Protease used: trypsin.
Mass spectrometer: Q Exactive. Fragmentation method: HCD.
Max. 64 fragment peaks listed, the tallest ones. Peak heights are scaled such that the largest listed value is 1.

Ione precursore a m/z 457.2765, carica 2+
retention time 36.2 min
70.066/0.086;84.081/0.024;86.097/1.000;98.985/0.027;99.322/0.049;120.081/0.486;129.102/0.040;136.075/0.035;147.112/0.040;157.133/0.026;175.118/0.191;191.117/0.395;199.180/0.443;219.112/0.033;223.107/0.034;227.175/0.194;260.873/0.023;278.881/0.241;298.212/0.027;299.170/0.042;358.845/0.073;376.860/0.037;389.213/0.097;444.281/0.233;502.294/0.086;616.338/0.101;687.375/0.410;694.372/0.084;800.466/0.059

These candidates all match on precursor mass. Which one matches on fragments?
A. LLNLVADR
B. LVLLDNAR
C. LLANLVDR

Candidate C, LLANLVDR.

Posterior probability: 0.99
Peak labels: 86.097 [imm(L/I)], 175.118 [y1], 199.180 [a2], 227.175 [b2], 298.212 [b3], 299.170 [int. LAN], 389.213 [y3], 502.294 [y4], 616.338 [y5], 687.375 [y6], 800.466 [y7]